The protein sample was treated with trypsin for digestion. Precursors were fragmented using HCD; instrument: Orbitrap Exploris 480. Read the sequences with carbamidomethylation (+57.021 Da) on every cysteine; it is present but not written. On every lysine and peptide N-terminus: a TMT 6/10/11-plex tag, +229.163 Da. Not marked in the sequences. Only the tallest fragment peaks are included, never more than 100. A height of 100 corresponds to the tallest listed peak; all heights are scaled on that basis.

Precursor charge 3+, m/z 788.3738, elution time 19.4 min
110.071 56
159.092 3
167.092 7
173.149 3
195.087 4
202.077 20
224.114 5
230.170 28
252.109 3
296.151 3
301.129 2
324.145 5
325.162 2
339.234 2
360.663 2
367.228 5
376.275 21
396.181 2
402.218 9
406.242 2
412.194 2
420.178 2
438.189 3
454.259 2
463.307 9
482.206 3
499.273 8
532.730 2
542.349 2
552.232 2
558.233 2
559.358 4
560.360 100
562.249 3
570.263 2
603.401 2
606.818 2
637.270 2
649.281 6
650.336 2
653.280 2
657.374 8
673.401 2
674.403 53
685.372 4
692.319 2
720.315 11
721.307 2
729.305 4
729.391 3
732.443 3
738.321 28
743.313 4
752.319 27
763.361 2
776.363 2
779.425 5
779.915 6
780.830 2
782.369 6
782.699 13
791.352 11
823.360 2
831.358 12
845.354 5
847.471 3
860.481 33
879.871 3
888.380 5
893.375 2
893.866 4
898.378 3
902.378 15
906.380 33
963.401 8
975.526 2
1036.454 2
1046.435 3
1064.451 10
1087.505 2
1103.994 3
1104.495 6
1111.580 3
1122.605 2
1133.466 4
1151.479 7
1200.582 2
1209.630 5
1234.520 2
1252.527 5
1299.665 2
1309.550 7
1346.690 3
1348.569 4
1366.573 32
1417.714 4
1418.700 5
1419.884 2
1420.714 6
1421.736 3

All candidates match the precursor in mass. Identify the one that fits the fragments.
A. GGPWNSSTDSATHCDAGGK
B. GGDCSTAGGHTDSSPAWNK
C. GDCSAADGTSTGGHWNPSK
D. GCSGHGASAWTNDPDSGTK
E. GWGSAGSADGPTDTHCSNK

(C)
In terms of matched b and y ions, the counts are 1 for A, 1 for B, 25 for C, 2 for D and 1 for E.

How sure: confident, 99%
Fragment matches: y1 at 376.275, y2 at 463.307, y3 at 560.360, y4 at 674.403, y5 at 860.481, y6(2+) at 499.273, y8 at 1111.580, y9(2+) at 606.818, y10 at 1299.665, y10(2+) at 650.336, b2 at 402.218, b3 at 562.249, b4 at 649.281, b5 at 720.315, b6 at 791.352, b7 at 906.380, b8 at 963.401, b9 at 1064.451, b10 at 1151.479, b11 at 1252.527, b12 at 1309.550, b13 at 1366.573, b14(2+) at 752.319, b15(2+) at 845.354, b16(2+) at 902.378, y3-18 at 542.349, y4-17 at 657.374, b9-18 at 1046.435, b10-18 at 1133.466, b11-18 at 1234.520, b13-18 at 1348.569, b14-18(2+) at 743.313, b16-18(2+) at 893.375, b16-17(2+) at 893.866, a5 at 692.319, a6 at 763.361, a9 at 1036.454, precursor-18(3+) at 782.369, precursor-17(3+) at 782.699, int. GH-28 at 167.092, int. GH at 195.087, int. GGH at 252.109, int. HW-28 at 296.151, int. WN at 301.129, int. HW at 324.145, int. HWN at 438.189, immonium H at 110.071, immonium W at 159.092, tag ion at 230.170